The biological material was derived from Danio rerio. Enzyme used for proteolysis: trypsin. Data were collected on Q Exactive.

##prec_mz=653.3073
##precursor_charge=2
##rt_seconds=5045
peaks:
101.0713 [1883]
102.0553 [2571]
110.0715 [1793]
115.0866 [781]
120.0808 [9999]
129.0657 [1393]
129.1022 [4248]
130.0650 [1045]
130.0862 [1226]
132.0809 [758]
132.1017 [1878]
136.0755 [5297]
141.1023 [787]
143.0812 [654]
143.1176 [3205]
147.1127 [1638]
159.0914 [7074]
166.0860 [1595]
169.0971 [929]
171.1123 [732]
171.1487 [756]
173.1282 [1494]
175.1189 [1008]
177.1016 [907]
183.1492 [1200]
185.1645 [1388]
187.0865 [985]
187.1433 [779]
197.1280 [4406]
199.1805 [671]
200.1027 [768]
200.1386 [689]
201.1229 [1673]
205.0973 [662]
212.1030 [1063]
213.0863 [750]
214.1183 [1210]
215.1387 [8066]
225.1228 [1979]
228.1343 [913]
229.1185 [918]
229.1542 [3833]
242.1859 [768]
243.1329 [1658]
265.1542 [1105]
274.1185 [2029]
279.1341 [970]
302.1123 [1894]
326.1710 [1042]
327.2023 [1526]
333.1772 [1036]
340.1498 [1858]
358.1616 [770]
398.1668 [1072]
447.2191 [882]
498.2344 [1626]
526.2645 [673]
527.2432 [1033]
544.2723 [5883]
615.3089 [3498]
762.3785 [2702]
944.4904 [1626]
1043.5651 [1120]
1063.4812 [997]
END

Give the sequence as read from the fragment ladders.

Precursor neutral mass is 1304.600 Da (m/z 653.3073, charge state 2+).

y series, reading in from the C-terminus, initial value water plus a proton (19.018):
y1 147.1127: +128.0949 = K
y? 333.1772: +186.0645 = a gap, perhaps W, or A + D, or E + G
y? 447.2191: +114.0419 = N
y? 544.2723: +97.0532 = P
y? 615.3089: +71.0366 = A
y? 762.3785: +147.0696 = F
y? 1063.4812: +301.1027 = a gap, perhaps D + W
Gap from the last y ion to MH+: 242.13 = a gap, perhaps E + L/I, or K + N

The b ladder begins at 1.007 (a proton) and is read from the N-terminus:
b2 243.1329: +242.1256 = a gap, perhaps E + L/I, or K + N
b3 358.1616: +115.0287 = D

Between the cleavages of b 358.1616 and y 762.3785, by the precursor mass: 186.07 = W

What the steps support is [gap 242.1256]DWFAPN[gap 186.0645]K; they leave the rest open.

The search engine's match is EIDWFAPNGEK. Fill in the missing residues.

242.1256 = EI (calculated 242.127)
186.0645 = GE (calculated 186.064)
The peptide's calculated mass is 1304.604 Da.

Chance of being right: 0.99
Interpreted peaks:
y1 +K: 147.1127
y3 +GE: 333.1772
y4 +N: 447.2191
y5 +P: 544.2723
y6 +A: 615.3089
y7 +F: 762.3785
y9 +DW: 1063.4812
b2 +EI: 243.1329
b3 +D: 358.1616
y1-H2O: 129.1022
y1-NH3: 130.0862
y5-H2O: 526.2645
y5-NH3: 527.2432
b2-H2O: 225.1228
b3-H2O: 340.1498
a1: 102.0553
a2: 215.1387
int. AP-CO: 141.1023
int. AP: 169.0971
int. ID-CO: 201.1229
int. PN: 212.1030
int. ID: 229.1185
int. DW-CO: 274.1185
int. DW: 302.1123
int. PNGE: 398.1668
Imm-F: 120.0808
Imm-W: 159.0914